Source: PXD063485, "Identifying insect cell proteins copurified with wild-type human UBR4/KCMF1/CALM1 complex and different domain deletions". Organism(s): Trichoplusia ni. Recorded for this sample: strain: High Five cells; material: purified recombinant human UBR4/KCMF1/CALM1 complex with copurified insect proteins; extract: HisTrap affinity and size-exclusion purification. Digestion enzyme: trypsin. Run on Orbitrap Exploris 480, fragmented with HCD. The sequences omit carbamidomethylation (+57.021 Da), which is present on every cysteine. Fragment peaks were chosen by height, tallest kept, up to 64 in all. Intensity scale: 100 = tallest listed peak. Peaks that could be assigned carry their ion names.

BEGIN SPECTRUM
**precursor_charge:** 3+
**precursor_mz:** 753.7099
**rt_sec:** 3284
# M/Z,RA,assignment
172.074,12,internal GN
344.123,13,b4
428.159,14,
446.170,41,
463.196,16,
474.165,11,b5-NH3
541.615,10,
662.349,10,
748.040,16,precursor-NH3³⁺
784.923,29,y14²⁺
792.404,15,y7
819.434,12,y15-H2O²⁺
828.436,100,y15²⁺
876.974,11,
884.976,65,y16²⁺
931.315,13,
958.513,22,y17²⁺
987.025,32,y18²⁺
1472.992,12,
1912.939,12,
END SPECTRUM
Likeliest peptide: DGNGFISAAELRHVMTNLGEK
Assignment confidence: 0.90
Molecular formula: C96H155N29O32S
Theoretical neutral mass: 2258.1114 Da
Mass error: -1.5 ppm
Intensity explained: 70%
Cleavages seen: 6 of 20
Taxon: Trichoplusia ni
Measured neutral mass: 2258.108 Da